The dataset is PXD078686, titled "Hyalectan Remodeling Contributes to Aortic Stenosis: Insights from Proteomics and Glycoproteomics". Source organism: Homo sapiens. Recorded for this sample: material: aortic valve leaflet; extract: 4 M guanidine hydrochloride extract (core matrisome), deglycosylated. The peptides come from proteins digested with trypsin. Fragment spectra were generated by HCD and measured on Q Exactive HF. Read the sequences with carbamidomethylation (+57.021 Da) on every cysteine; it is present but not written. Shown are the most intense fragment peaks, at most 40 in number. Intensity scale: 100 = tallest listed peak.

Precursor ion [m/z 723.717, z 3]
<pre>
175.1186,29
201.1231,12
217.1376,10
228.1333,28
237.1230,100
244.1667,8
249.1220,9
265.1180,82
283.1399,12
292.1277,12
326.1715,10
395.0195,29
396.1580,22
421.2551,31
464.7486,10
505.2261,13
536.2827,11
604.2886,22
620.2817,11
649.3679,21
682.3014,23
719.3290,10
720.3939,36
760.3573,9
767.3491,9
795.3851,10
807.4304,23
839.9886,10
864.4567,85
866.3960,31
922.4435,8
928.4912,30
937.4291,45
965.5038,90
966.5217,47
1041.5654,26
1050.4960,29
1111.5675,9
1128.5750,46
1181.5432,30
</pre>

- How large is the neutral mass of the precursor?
  Result 2168.129 Da; calc: (m/z − 1.00728) × 3.

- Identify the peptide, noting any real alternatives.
  KMKPLDGSALYTGSALDFVR
P(correct): 0.99
Could also be: nothing close

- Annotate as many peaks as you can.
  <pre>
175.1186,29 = y1
201.1231,12 = ?
217.1376,10 = ?
228.1333,28 = ?
237.1230,100 = ?
244.1667,8 = ?
249.1220,9 = ?
265.1180,82 = ?
283.1399,12 = ?
292.1277,12 = ?
326.1715,10 = internal-PLD
395.0195,29 = ?
396.1580,22 = ?
421.2551,31 = y3
464.7486,10 = b9²⁺
505.2261,13 = ?
536.2827,11 = y4
604.2886,22 = ?
620.2817,11 = ?
649.3679,21 = y5
682.3014,23 = ?
719.3290,10 = ?
720.3939,36 = ?
760.3573,9 = ?
767.3491,9 = ?
795.3851,10 = ?
807.4304,23 = y7
839.9886,10 = ?
864.4567,85 = y8
866.3960,31 = ?
922.4435,8 = ?
928.4912,30 = b9
937.4291,45 = ?
965.5038,90 = y9
966.5217,47 = ?
1041.5654,26 = b10
1050.4960,29 = ?
1111.5675,9 = ?
1128.5750,46 = y10
1181.5432,30 = ?
</pre>
Probably co-isolated: TYMLAFDVNDEK (2+), giving b2 at 265.1180, b3 at 396.1580, y4 at 505.2261, y5 at 604.2886, y8 at 937.4291, y10 at 1181.5432